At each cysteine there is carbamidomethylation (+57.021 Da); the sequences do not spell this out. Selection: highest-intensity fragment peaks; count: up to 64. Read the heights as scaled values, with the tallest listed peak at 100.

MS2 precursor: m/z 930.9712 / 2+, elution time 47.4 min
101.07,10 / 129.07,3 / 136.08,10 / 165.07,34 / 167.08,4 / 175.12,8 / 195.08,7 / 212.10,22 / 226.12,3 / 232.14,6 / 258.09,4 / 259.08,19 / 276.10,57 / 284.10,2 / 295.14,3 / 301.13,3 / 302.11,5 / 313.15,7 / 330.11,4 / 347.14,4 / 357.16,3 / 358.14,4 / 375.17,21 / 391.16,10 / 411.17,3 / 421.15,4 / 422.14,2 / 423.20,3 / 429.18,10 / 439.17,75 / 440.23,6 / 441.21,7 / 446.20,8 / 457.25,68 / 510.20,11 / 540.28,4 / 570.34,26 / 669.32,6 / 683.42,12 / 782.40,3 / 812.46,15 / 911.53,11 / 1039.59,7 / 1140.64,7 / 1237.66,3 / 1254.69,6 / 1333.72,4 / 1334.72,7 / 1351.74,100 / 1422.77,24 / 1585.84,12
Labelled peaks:
y1 175.12
y2 232.14
y4 457.25
y5 570.34
y6 683.42
y7 812.46
y8 911.53
y9 1039.59
y10 1140.64
y11 1254.69
y12 1351.74
y13 1422.77
y14 1585.84
b2 276.10
b3 439.17
b4 510.20
y4-NH3 440.23
y11-NH3 1237.66
y12-H2O 1333.72
y12-NH3 1334.72
b2-CH4SO 212.10
b2-H2O 258.09
b2-NH3 259.08
b3-CH4SO 375.17
b3-H2O 421.15
b3-NH3 422.14
b4-CH4SO 446.20
a3 411.17
PQ internal 226.12
PNT-H2O internal 295.14
PNT internal 313.15
PNTQ internal 441.21
PNTQV internal 540.28
PNTQVE internal 669.32
Q immonium 101.07
Y immonium 136.08
Leading candidate: M[+15.9949]QYAPNTQVEILPQGR
ID confidence: almost certain
Lower-ranked matches: none close
Calculated monoisotopic mass: 1859.9200 Da; Error: +4.2 ppm; Explained intensity: 86%; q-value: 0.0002; Source protein: Macrophage-capping protein (CAPG, A0A3Q2H7R9); Residues: 426-441; Organism: Equus caballus

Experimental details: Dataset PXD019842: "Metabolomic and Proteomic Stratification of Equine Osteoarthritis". Species of origin: Equus caballus. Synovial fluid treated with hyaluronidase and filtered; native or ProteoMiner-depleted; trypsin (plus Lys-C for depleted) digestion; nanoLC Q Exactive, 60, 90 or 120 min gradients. Experimental condition: material: synovial fluid; extract: ProteoMiner depleted. The peptides result from digestion with trypsin. The measurements were made on Q Exactive.